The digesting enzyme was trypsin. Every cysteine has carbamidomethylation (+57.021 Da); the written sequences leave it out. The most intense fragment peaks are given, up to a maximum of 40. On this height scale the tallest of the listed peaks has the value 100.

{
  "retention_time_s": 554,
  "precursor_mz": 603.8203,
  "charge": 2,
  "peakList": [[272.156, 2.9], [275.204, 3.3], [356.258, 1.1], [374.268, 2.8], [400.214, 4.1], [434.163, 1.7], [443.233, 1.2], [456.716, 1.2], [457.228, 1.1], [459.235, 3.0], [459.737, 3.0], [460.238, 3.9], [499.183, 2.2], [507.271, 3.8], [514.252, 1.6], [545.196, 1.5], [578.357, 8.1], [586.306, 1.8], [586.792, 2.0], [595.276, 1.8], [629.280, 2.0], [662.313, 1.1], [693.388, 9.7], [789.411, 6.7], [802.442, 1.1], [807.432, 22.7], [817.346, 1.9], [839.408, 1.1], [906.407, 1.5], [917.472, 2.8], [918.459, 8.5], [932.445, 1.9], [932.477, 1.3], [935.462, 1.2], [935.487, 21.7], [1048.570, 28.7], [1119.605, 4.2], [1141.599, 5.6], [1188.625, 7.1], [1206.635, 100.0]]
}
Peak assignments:
275.20  y2
374.27  y3
578.36  y5
693.39  y6
807.43  y7
935.49  y8
1048.57  y9
1119.61  y10
272.16  b3
400.21  b4
514.25  b5
629.28  b6
932.45  b9
789.41  y7-H2O
917.47  y8-H2O
918.46  y8-NH3
459.24  y8-H2O++
459.74  y8-NH3++
1206.64  prec
434.16  internal-NDGF
Candidates, best first:
* SALQNDGFVKK 0.99
Modifications: none | Calculated monoisotopic mass: 1205.6404 Da | Mass error: -11.9 ppm | Measured neutral mass: 1205.626 Da | Residues the ladder does not order: G7-F8